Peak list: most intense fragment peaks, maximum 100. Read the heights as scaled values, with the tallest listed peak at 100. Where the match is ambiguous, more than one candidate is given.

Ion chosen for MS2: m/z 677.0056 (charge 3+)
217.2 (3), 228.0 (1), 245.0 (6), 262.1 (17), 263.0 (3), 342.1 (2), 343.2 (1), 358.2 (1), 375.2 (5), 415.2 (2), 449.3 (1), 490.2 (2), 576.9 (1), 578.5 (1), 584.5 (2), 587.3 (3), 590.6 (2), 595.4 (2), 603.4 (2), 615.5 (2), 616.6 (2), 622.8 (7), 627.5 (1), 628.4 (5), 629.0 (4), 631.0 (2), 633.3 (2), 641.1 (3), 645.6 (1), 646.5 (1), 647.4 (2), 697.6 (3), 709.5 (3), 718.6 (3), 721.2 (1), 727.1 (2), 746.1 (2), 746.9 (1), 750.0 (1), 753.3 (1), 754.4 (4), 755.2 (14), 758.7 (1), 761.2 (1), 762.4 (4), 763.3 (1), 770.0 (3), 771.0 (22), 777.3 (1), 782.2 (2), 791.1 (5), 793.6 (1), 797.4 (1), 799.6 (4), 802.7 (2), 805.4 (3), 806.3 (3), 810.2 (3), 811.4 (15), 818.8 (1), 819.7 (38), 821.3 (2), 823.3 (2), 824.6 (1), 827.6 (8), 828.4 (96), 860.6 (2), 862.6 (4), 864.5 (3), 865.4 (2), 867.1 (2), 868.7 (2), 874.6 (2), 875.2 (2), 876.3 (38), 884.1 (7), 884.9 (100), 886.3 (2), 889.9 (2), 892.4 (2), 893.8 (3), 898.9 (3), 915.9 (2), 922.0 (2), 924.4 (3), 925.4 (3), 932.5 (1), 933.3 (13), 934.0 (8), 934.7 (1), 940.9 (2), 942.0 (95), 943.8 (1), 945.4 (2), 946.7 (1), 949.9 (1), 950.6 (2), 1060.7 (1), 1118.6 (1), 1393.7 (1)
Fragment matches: 892.4 [y7], 799.6 [y13^2], 823.3 [b7], 647.4 [b11^2], 805.4 [b7-H2O], 262.1 [y2 or b2], 819.7 [b14-NH3^2 or y14-NH3^2], 827.6 [y14^2 or b14^2], 884.9 [y15^2 or b15^2], 933.3 [b16-NH3^2 or y16-NH3^2]
Match: FNIGYDIAKDRFVDLNE
Reliability: 99%
Not ruled out: -
Mods: none | Precursor error: -0.1 ppm | Explained intensity: 29% | Bonds covered: 4 of 16 | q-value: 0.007 | Protein match: Heat shock protein 60, mitochondrial (hsp60, Q09864) | Residues: 509-525 | Residues the ladder does not order: F1-G4, Y5-I7, A8-D10, F12-E17

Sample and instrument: This sample is of Schizosaccharomyces pombe OY26 origin. The peptides result from digestion with Glu-C. The instrument in this experiment was LTQ Orbitrap Elite; ions were fragmented by CID. Fragment masses are of low resolution, good to about 0.5 m/z.